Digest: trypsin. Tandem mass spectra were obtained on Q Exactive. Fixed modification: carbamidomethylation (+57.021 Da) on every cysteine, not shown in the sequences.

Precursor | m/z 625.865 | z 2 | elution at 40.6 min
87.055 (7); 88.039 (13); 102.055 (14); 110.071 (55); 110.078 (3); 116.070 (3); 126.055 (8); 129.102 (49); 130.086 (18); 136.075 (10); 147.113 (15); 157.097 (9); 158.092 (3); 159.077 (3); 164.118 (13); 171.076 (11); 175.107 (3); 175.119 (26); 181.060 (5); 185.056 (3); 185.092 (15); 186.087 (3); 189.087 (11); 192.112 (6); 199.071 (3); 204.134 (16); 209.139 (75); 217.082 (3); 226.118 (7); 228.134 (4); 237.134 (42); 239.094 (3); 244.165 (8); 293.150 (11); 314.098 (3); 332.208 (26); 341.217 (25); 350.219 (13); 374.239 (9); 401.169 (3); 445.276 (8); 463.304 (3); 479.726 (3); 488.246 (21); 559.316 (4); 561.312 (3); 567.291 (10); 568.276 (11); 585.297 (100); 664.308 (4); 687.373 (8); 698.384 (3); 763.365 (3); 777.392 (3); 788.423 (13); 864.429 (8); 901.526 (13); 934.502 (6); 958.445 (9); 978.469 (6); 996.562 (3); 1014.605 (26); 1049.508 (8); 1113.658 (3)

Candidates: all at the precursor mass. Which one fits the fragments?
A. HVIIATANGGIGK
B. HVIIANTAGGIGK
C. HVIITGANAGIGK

The answer is C.

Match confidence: very strong, 99%
Fragment ions:
147.11,y1
204.13,y2
374.24,y4
445.28,y5
559.32,y6
687.37,y8
788.42,y9
1014.61,y11
1113.66,y12
237.13,b2
350.22,b3
463.30,b4
934.50,b10
129.10,y1-H2O
130.09,y1-NH3
332.21,b3-H2O
209.14,a2
158.09,int AN-CO
159.08,int TG
186.09,int AN
228.13,int GIG
87.06,N immonium
110.07,H immonium